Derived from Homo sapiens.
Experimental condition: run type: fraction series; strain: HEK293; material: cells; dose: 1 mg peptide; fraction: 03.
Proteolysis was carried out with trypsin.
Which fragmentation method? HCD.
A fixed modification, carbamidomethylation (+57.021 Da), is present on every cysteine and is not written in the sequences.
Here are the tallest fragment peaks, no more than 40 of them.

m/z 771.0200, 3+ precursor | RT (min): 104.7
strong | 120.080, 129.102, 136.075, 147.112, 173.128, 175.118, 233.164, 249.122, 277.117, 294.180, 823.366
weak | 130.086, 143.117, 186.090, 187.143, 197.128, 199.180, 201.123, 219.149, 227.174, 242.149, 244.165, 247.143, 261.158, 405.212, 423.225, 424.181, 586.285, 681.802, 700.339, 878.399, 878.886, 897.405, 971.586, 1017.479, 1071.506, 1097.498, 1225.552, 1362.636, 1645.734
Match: FEFLQPWHQYNAYYEFK at M+1 (confidence 85%)
Chemical formula: C115H144N24O28
Share of listed intensity explained: 74%
Cleavages seen: 10 of 16
Protein match: Splicing factor, suppressor of white-apricot homolog (SFSWAP, Q12872)
Protein positions: 486-502
Observed mass: 2310.038 Da (M+1 peak)
Residues the ladder does not order: F1-E2, L4-Q5, P6-W7, Y10-Y13
Assigned peaks: 147.112: y_1+; 294.180: y_2+; 423.225: y_3+; 586.285: y_4+; 1097.498: y_8+; 1225.552: y_9+; 1362.636: y_10+; 681.802: y_10++; 1645.734: y_12+; 823.366: y_12++; 1017.479: y_15++; 277.117: b_2+; 424.181: b_3+; 129.102: y_1-H2O+; 130.086: y_1-NH3+; 405.212: y_3-H2O+; 878.399: y_13-H2O++; 878.886: y_13-NH3++; 249.122: a_2+; 233.164: internal FL-CO; 242.149: internal LQ; 261.158: internal FL; 120.080: immonium F; 136.075: immonium Y